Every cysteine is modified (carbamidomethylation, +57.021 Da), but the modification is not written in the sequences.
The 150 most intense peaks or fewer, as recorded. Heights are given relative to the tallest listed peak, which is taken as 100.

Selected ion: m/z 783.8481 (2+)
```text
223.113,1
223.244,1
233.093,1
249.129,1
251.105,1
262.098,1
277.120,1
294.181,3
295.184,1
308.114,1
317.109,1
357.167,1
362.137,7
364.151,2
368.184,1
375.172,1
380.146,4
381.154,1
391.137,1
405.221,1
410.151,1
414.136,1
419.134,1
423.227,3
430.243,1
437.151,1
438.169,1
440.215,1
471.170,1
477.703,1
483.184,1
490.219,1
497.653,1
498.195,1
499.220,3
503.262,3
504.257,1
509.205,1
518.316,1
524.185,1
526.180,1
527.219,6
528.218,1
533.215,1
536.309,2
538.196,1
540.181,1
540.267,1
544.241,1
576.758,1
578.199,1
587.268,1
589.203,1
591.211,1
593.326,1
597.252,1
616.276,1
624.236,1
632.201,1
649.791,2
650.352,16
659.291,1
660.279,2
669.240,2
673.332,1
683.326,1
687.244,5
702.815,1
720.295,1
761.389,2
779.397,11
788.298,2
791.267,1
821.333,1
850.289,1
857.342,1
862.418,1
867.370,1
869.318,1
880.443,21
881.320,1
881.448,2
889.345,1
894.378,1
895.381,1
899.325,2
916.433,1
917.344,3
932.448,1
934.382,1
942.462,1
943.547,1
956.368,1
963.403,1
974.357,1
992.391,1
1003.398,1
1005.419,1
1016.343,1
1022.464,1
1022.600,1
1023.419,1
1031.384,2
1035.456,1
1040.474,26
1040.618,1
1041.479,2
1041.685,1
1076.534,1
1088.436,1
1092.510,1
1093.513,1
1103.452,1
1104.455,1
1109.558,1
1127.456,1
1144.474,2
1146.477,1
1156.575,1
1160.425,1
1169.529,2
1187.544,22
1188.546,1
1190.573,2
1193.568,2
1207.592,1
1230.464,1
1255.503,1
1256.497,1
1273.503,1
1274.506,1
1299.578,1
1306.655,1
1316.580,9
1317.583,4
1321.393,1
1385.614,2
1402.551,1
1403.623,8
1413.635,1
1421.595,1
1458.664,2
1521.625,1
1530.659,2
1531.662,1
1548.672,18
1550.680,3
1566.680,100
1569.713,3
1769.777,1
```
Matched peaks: y2 +FK = 294.18; y3 +E = 423.23; y4 +I = 536.31; y5 +G = 593.33; y6 +G = 650.35; y7 +E = 779.40; y8 +T = 880.44; y9 +C = 1040.47; y10 +F = 1187.54; y11 +E = 1316.58; y12 +S = 1403.62; b2 +YS = 251.11; b3 +E = 380.15; b4 +F = 527.22; b5 +C = 687.24; b6 +T = 788.30; b7 +E = 917.34; b8 +G = 974.36; b9 +G = 1031.38; b10 +I = 1144.47; b11 +E = 1273.50; y3-H2O = 405.22; y7-H2O = 761.39; y8-H2O = 862.42; y9-H2O = 1022.46; y10-H2O = 1169.53; y11-NH3 = 1299.58; y11-H2O++ = 649.79; y12-H2O = 1385.61; b2-H2O = 233.09; b3-H2O = 362.14; b4-H2O = 509.21; b5-H2O = 669.24; b7-H2O = 899.33; b11-H2O = 1255.50; b12-H2O = 1402.55; a4 = 499.22; a7 = 889.35; prec = 1566.68; int. EF = 277.12; int. SEF = 364.15; int. EFC = 437.15; int. SEFC = 524.19; int. EFCT = 538.20; y2 isotope = 295.18; b4 isotope = 528.22; y8 isotope = 881.45; y9 isotope = 1041.48; y10 isotope = 1188.55; b11-H2O isotope = 1256.50; b11 isotope = 1274.51; y11 isotope = 1317.58
Possible peptides:
1) YSEFCTEGGIEFK - secure
Mass error: +6.9 ppm; Cleavages seen: 11 of 12; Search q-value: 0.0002; Cleavage: one end was not made by the enzyme

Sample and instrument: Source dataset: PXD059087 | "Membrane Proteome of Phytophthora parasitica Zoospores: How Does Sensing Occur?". The sample was obtained from Phytophthora nicotianae. Protein cleavage by trypsin. Spectra from timsTOF Pro.